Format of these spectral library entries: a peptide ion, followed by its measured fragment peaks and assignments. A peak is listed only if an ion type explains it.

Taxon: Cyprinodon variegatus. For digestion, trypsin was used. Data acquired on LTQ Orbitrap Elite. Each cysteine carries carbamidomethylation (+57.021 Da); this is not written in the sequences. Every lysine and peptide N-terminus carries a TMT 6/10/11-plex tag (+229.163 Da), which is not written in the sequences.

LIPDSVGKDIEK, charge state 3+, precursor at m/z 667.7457
230.17 100.00 intact tag
300.12 6.66 internal PDS
315.26 40.10 a1
343.25 81.65 b1
376.28 15.20 y1
428.34 11.86 a2
456.34 38.19 b2
505.32 10.42 y2
618.40 14.88 y3
733.43 10.58 y4
755.45 4.75 b5
1147.70 14.23 y6
1333.80 14.84 y8
1383.83 6.79 b9
1448.83 8.71 y9
1545.89 56.07 y10
1658.97 5.94 y11
Estimated probability: 0.99